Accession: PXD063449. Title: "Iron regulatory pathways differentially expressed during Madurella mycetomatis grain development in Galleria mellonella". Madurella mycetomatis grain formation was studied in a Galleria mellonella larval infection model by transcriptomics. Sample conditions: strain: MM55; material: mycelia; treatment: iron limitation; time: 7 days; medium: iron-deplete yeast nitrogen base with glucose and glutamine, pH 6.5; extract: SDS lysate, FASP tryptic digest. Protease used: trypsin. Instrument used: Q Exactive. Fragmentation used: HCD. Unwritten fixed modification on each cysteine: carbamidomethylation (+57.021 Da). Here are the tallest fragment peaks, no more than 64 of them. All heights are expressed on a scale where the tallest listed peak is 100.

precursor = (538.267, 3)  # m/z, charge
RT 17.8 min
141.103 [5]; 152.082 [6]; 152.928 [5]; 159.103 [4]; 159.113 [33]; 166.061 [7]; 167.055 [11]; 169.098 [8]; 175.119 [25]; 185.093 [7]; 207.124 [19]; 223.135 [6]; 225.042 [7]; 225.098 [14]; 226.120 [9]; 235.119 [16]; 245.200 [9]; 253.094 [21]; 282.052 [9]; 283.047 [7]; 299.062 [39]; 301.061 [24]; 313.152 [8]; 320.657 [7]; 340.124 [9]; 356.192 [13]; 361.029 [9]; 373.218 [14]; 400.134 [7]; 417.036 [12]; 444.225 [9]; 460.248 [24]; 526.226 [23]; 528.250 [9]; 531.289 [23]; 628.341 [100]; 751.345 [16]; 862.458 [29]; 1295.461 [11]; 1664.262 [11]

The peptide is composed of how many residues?
Number of residues: 15.

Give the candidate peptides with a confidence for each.
SVDHSPQPHPASPTR
Confidence: 0.99

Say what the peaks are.
159.113 [a2] | 169.098 [b2-H2O] | 175.119 [y1] | 185.093 [internal SP] | 207.124 [internal PH-CO] | 225.098 [internal HS] | 226.120 [internal PQ] | 235.119 [internal PH] | 253.094 [internal DH] | 313.152 [internal SPQ] | 340.124 [internal DHS] | 356.192 [y3-NH3] | 373.218 [y3] | 460.248 [y4] | 526.226 [b5] | 531.289 [y5] | 628.341 [y6] | 751.345 [b7] | 862.458 [y8]

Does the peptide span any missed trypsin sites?
Missed sites: 0.